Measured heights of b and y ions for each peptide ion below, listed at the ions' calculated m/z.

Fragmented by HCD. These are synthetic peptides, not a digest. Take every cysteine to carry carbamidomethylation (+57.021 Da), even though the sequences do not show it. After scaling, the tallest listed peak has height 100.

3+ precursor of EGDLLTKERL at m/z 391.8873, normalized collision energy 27
Mz 132.102 Int 2.0 <y1>
Mz 273.174 Int 13.0 <y4²⁺>
Mz 288.203 Int 4.0 <y2>
Mz 323.698 Int 62.0 <y5²⁺>
Mz 380.240 Int 100.0 <y6²⁺>
Mz 417.246 Int 24.0 <y3>
Mz 436.782 Int 34.0 <y7²⁺>
Mz 494.295 Int 37.0 <y8²⁺>
Mz 521.780 Int 1.0 <b9²⁺>
Mz 522.806 Int 60.0 <y9²⁺>
Mz 545.341 Int 26.0 <y4>
Mz 646.388 Int 40.0 <y5>
Mz 759.472 Int 9.0 <y6>

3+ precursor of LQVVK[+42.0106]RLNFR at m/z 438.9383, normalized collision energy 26
Mz 175.119 Int 1.0 <y1>
Mz 242.150 Int 11.0 <b2>
Mz 341.218 Int 1.0 <b3>
Mz 353.211 Int 1.0 <y5²⁺>
Mz 438.264 Int 4.0 <y6²⁺>
Mz 487.798 Int 21.0 <y7²⁺>
Mz 537.333 Int 100.0 <y8²⁺>
Mz 601.362 Int 40.0 <y9²⁺>

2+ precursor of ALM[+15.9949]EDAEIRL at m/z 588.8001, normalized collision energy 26
Mz 132.102 Int 6.0 <y1>
Mz 185.128 Int 28.0 <b2>
Mz 288.203 Int 18.0 <y2>
Mz 332.164 Int 20.0 <b3>
Mz 401.287 Int 17.0 <y3>
Mz 461.206 Int 5.0 <b4>
Mz 496.740 Int 100.0 <y8²⁺>
Mz 523.253 Int 13.0 <b9²⁺>
Mz 530.330 Int 17.0 <y4>
Mz 553.282 Int 25.0 <y9²⁺>
Mz 576.233 Int 6.0 <b5>
Mz 601.367 Int 25.0 <y5>
Mz 647.271 Int 2.0 <b6>
Mz 716.394 Int 48.0 <y6>
Mz 776.313 Int 4.0 <b7>
Mz 845.436 Int 94.0 <y7>
Mz 889.397 Int 3.0 <b8>
Mz 992.472 Int 69.0 <y8>

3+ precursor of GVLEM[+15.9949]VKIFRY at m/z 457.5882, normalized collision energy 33
Mz 157.097 Int 27.0 <b2>
Mz 182.081 Int 2.0 <y1>
Mz 270.181 Int 2.0 <b3>
Mz 338.182 Int 8.0 <y2>
Mz 363.719 Int 11.0 <y5²⁺>
Mz 413.253 Int 5.0 <y6²⁺>
Mz 485.251 Int 38.0 <y3>
Mz 486.770 Int 49.0 <y7²⁺>
Mz 517.291 Int 6.0 <b9²⁺>
Mz 551.292 Int 55.0 <y8²⁺>
Mz 598.335 Int 67.0 <y4>
Mz 607.834 Int 100.0 <y9²⁺>
Mz 726.430 Int 67.0 <y5>
Mz 825.498 Int 37.0 <y6>
Mz 972.534 Int 10.0 <y7>
Mz 1101.576 Int 2.0 <y8>

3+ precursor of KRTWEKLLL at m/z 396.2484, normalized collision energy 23
Mz 132.102 Int 73.0 <y1>
Mz 245.186 Int 12.0 <y2>
Mz 286.669 Int 4.0 <b4²⁺>
Mz 415.238 Int 12.0 <b6²⁺>
Mz 451.771 Int 2.0 <y7²⁺>
Mz 471.780 Int 47.0 <b7²⁺>
Mz 486.365 Int 9.0 <y4>
Mz 528.322 Int 100.0 <b8²⁺>
Mz 529.821 Int 22.0 <y8²⁺>
Mz 615.408 Int 13.0 <y5>
Mz 701.373 Int 10.0 <b5>
Mz 829.468 Int 6.0 <b6>
Mz 942.552 Int 3.0 <b7>

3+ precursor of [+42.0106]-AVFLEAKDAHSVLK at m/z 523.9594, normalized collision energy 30
Mz 147.113 Int 19.0 <y1>
Mz 213.123 Int 23.0 <b2>
Mz 260.197 Int 13.0 <y2>
Mz 327.700 Int 12.0 <y6²⁺>
Mz 360.192 Int 13.0 <b3>
Mz 446.297 Int 6.0 <y4>
Mz 484.780 Int 19.0 <y9²⁺>
Mz 549.301 Int 23.0 <y10²⁺>
Mz 562.790 Int 3.0 <b10²⁺>
Mz 583.356 Int 5.0 <y5>
Mz 605.843 Int 59.0 <y11²⁺>
Mz 654.393 Int 5.0 <y6>
Mz 679.377 Int 100.0 <y12²⁺>
Mz 712.383 Int 7.0 <b13²⁺>
Mz 769.420 Int 14.0 <y7>
Mz 897.515 Int 5.0 <y8>
Mz 916.477 Int 4.0 <b8>
Mz 968.552 Int 7.0 <y9>
Mz 1097.595 Int 5.0 <y10>